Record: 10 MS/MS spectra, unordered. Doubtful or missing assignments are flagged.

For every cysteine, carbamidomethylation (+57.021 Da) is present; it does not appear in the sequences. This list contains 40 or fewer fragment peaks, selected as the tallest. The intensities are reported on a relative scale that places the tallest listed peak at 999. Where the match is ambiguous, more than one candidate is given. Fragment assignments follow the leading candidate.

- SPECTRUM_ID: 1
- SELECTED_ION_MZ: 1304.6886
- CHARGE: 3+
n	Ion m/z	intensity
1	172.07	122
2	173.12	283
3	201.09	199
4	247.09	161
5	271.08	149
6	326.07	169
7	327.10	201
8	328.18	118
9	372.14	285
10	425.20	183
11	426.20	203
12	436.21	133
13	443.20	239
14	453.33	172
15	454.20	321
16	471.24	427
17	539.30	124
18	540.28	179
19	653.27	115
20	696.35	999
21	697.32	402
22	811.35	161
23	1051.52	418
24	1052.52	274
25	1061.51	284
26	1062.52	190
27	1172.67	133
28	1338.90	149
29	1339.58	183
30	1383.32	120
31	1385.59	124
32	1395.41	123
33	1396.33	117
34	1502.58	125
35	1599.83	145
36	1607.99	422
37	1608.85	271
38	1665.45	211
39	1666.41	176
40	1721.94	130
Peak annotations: no assignments
Sequence: no reliable match

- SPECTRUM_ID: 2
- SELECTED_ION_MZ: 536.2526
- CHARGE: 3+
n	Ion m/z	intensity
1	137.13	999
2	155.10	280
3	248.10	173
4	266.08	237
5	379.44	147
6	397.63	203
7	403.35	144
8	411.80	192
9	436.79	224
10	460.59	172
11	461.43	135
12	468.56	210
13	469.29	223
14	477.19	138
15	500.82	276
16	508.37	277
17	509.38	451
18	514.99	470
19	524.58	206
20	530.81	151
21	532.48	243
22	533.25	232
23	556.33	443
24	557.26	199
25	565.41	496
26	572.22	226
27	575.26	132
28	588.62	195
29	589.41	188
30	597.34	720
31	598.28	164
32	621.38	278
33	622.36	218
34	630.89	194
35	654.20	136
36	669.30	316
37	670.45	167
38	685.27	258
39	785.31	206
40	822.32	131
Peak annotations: 155.10 [y1 +K[Label:13C(6)15N(2)]], 785.31 [y6], 572.22 [b4], 685.27 [b5 +L], 822.32 [b6 +H], 411.80 [b6++], 468.56 [b7++ +N], 597.34 [b9++ +QE], 137.13 [y1-H2O], 266.08 [y2-NH3], 509.38 [y8-H2O++]
Sequence: R[Label:13C(6)15N(4)]M[Oxidation]EELHNQEMQK[Label:13C(6)15N(2)] [very high, 98%]
Modified residues: a heavy SILAC label on R1, oxidation on M2 and a heavy SILAC label on K12 | Molecular formula: C51[13C]12H105N15[15N]6O23S2 | Calculated monoisotopic mass: 1605.7358 Da | Bond coverage: 6 of 11 | Species: Homo sapiens

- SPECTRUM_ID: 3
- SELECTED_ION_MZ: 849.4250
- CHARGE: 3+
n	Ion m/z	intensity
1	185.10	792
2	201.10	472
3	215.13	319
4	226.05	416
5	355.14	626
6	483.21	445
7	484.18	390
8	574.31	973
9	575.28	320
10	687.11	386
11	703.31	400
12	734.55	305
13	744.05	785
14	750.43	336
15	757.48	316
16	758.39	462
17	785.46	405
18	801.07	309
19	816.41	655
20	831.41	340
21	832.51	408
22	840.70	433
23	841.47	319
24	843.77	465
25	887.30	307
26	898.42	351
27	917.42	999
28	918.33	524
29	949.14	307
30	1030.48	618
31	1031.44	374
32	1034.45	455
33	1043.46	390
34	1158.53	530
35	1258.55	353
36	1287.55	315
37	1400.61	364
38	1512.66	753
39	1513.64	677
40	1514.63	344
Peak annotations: 185.10 [y1 +R[Label:13C(6)15N(4)]], 574.31 [y4 +PYE], 703.31 [y5 +E], 816.41 [y6 +L], 917.42 [y7 +T], 1030.48 [y8 +L], 1158.53 [y9 +Q], 1287.55 [y10 +E], 1512.66 [y12 +PQ], 898.42 [b7], 1034.45 [b8 +K[Label:13C(6)15N(2)]], 843.77 [prec-H2O+++], 575.28 [y4 isotope], 918.33 [y7 isotope], 1031.44 [y8 isotope], 1513.64 [y12 isotope]
Sequence: K[Label:13C(6)15N(2)]MQQENMK[Label:13C(6)15N(2)]PQEQLTLEPYER[Label:13C(6)15N(4)] [very high, 99%]
Modified residues: a heavy SILAC label on K1, a heavy SILAC label on K8 and a heavy SILAC label on R20 | Molecular formula: C89[13C]18H174N22[15N]8O36S2 | Calculated monoisotopic mass: 2545.2515 Da | Bond coverage: 10 of 19 | Species: Homo sapiens

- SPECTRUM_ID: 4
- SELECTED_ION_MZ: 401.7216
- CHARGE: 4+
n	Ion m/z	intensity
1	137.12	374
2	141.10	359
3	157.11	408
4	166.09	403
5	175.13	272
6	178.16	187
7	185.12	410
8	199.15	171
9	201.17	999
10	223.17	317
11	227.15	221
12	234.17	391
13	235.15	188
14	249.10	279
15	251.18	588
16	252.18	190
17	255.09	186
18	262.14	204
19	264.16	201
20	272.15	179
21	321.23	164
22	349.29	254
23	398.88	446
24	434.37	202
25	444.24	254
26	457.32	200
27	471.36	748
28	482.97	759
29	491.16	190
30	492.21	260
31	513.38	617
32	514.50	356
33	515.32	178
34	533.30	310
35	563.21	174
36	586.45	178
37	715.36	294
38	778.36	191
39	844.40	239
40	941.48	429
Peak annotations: 321.23 [y2 +R[Label:13C(6)15N(4)]K[Label:13C(6)15N(2)]], 457.32 [y3 +K[Label:13C(6)15N(2)]], 586.45 [y4 +E], 715.36 [y5 +E], 844.40 [y6 +E], 941.48 [y7 +P], 471.36 [y7++], 563.21 [y9++ +PS], 137.12 [y1-H2O], 201.17 [a2]
Sequence: DLLHPSPEEEK[Label:13C(6)15N(2)]R[Label:13C(6)15N(4)]K[Label:13C(6)15N(2)] [very high, 99%]
Modified residues: a heavy SILAC label on K11, a heavy SILAC label on R12 and a heavy SILAC label on K13 | Molecular formula: C50[13C]18H112N12[15N]8O23 | Calculated monoisotopic mass: 1602.8576 Da | Bond coverage: 7 of 12 | Species: Homo sapiens

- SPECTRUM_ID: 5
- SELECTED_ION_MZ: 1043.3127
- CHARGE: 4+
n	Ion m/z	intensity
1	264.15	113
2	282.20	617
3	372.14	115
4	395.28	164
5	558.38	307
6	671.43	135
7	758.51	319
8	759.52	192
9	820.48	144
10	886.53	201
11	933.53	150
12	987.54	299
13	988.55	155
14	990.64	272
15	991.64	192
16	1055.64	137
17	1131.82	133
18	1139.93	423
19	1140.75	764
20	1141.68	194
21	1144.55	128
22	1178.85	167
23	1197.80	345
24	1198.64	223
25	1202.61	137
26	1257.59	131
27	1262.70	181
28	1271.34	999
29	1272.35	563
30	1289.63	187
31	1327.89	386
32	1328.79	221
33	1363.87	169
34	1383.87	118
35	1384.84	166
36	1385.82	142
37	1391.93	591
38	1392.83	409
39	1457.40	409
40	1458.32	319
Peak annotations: 282.20 [y2 +PR[Label:13C(6)15N(4)]], 395.28 [y3 +I], 558.38 [y4 +Y], 671.43 [y5 +I], 758.51 [y6 +S], 886.53 [y7 +Q], 987.54 [y8 +T], 1202.61 [y10 +SQ], 1289.63 [y11 +S], 1139.93 [y20++], 1197.80 [y21++ +D], 1271.34 [y22++ +F], 1327.89 [y23++ +I], 1391.93 [y25++ +GA], 1457.40 [y26++ +M], 820.48 [b8], 933.53 [b9 +L], 990.64 [b10 +G], 1144.55 [b12 +PG], 1178.85 [b23++], 264.15 [y2-H2O], 1384.84 [b27++ or y12-H2O], 759.52 [y6 isotope], 988.55 [y8 isotope], 991.64 [b10 isotope]
Sequence: TGK[Label:13C(6)15N(2)]PLSVELGPGIMGAIFDGIQR[Label:13C(6)15N(4)]PLSDISSQTQSIYIPR[Label:13C(6)15N(4)] [very high, 99%]
Modified residues: a heavy SILAC label on K3, a heavy SILAC label on R23 and a heavy SILAC label on R39 | Molecular formula: C166[13C]18H301N39[15N]10O57S | Calculated monoisotopic mass: 4169.2189 Da | Bond coverage: 20 of 38 | Species: Homo sapiens

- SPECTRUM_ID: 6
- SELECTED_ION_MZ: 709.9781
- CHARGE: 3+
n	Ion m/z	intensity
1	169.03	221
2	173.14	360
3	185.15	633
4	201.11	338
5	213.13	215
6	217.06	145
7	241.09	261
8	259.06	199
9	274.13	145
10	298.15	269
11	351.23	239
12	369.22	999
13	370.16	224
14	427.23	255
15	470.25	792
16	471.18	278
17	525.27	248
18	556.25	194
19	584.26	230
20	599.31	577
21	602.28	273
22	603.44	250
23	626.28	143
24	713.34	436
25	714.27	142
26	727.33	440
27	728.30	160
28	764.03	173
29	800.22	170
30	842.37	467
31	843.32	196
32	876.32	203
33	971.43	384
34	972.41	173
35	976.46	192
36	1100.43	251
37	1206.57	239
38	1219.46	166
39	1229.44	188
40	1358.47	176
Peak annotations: 185.15 [y1 +R[Label:13C(6)15N(4)]], 369.22 [y3 +PS], 470.25 [y4 +T], 599.31 [y5 +E], 727.33 [y6 +Q], 842.37 [y7 +D], 971.43 [y8 +E], 1100.43 [y9 +E], 1229.44 [y10 +E], 1358.47 [y11 +E], 764.03 [y13++ +PA], 201.11 [b2 +LS], 602.28 [b6], 351.23 [y3-H2O], 584.26 [b6-H2O], 173.14 [a2], 370.16 [y3 isotope], 471.18 [y4 isotope], 728.30 [y6 isotope], 843.32 [y7 isotope]
Sequence: LSEGSQPAEEEEDQETPSR[Label:13C(6)15N(4)] [very high, 99%]
Modified residues: a heavy SILAC label on R19 | Molecular formula: C78[13C]6H132N20[15N]4O40 | Calculated monoisotopic mass: 2126.9115 Da | Bond coverage: 12 of 18 | Species: Homo sapiens

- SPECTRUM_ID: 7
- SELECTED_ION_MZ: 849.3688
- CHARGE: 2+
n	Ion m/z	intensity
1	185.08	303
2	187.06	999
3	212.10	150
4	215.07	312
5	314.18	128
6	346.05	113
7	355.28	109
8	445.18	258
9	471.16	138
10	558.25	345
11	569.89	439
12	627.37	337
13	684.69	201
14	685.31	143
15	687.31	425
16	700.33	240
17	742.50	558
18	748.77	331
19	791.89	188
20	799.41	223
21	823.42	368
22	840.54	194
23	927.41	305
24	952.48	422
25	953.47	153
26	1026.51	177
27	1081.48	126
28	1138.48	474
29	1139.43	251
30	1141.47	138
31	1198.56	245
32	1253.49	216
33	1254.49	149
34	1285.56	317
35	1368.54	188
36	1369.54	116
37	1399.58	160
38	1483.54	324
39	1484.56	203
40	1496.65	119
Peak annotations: 185.08 [y1 +R[Label:13C(6)15N(4)]], 314.18 [y2 +E], 558.25 [y4 +LM], 687.31 [y5 +E], 823.42 [y6 +K[Label:13C(6)15N(2)]], 952.48 [y7 +E], 1081.48 [y8 +E], 1138.48 [y9 +G], 569.89 [y9++], 1368.54 [y11 +DD], 684.69 [y11++], 1483.54 [y12 +D], 742.50 [y12++], 791.89 [y13++ +V], 215.07 [b2 +DV], 1496.65 [b13-NH3], 187.06 [a2], 445.18 [y3 or b4], 627.37 [y10++ or b11++], 1253.49 [b11 or y10], 840.54 [prec-H2O++], 953.47 [y7 isotope], 1139.43 [y9 isotope], 1369.54 [y11 isotope], 1484.56 [y12 isotope]
Sequence: DVDDDGEEK[Label:13C(6)15N(2)]ELMER[Label:13C(6)15N(4)] [very high, 99%]
Modified residues: a heavy SILAC label on K9 and a heavy SILAC label on R14 | Molecular formula: C54[13C]12H106N12[15N]6O31S | Calculated monoisotopic mass: 1696.7217 Da | Bond coverage: 11 of 13 | Species: Homo sapiens

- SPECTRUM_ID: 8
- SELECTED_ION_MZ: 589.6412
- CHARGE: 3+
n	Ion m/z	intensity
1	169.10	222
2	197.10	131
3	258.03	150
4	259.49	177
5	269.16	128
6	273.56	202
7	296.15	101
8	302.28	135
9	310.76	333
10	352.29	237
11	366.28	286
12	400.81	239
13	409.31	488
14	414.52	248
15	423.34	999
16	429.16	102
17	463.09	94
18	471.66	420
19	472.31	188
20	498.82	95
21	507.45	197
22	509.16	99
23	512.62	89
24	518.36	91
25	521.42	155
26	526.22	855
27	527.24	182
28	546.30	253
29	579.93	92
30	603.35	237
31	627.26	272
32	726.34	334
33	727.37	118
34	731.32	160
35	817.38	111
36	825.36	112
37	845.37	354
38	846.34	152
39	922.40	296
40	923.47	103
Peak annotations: 269.16 [y2 +NK[Label:13C(6)15N(2)]], 429.16 [y3 +C], 526.22 [y4 +P], 627.26 [y5 +T], 726.34 [y6 +V], 825.36 [y7 +V], 922.40 [y8 +P], 296.15 [b2 +R[Label:13C(6)15N(4)]E], 409.31 [b3 +L], 546.30 [b4 +H], 273.56 [b4++], 603.35 [b5 +G], 302.28 [b5++], 731.32 [b6 +Q], 366.28 [b6++], 845.37 [b7 +N], 423.34 [b7++], 471.66 [b8++ +P], 521.42 [b9++ +V], 509.16 [y4-NH3], 527.24 [y4 isotope], 727.37 [y6 isotope], 846.34 [b7 isotope], 923.47 [y8 isotope]
Sequence: R[Label:13C(6)15N(4)]ELHGQNPVVTPCNK[Label:13C(6)15N(2)] [very high, 99%]
Modified residues: a heavy SILAC label on R1 and a heavy SILAC label on K15 | Molecular formula: C61[13C]12H121N19[15N]6O23S | Calculated monoisotopic mass: 1765.9013 Da | Bond coverage: 12 of 14 | Species: Homo sapiens

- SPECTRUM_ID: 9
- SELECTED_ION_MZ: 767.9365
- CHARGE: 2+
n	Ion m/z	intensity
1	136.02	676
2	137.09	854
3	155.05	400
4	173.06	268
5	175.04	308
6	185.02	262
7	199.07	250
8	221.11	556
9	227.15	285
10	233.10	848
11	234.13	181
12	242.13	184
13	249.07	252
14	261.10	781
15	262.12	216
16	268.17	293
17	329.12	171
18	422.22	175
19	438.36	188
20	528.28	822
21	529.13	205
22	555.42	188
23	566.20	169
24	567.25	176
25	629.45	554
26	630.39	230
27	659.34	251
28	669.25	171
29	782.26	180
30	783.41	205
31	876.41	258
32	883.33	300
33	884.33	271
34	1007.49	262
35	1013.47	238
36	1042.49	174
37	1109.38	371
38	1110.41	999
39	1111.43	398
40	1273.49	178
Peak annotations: no assignments
Sequence: no confident match

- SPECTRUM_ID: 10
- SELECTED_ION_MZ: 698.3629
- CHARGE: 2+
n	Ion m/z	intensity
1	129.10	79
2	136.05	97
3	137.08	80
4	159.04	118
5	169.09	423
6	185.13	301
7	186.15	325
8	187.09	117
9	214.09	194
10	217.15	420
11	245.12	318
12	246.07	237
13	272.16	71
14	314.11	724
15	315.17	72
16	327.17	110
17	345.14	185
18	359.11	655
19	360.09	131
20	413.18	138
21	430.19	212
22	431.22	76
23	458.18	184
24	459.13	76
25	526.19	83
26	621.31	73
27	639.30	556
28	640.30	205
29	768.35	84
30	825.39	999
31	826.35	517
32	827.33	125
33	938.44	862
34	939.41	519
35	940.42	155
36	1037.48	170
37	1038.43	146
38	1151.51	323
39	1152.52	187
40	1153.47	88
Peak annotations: 185.13 [y1 +R[Label:13C(6)15N(4)]], 314.11 [y2 +E], 639.30 [y5 +PID], 768.35 [y6 +E], 825.39 [y7 +G], 413.18 [y7++], 938.44 [y8 +I], 1037.48 [y9 +V], 1151.51 [y10 +N], 245.12 [b2 +IM], 359.11 [b3 +N], 458.18 [b4 +V], 621.31 [y5-H2O], 217.15 [a2], 430.19 [a4], 360.09 [b3 isotope], 459.13 [b4 isotope], 640.30 [y5 isotope], 826.35 [y7 isotope], 939.41 [y8 isotope], 1152.52 [y10 isotope]
Sequence: IMNVIGEPIDER[Label:13C(6)15N(4)] [very high, 99%]
Modified residues: a heavy SILAC label on R12 | Molecular formula: C53[13C]6H100N12[15N]4O20S | Calculated monoisotopic mass: 1394.7103 Da | Bond coverage: 8 of 11 | Species: Homo sapiens

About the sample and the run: The specimen is from Homo sapiens. MS used: Orbitrap Fusion. Fragment tolerance: 0.5 m/z.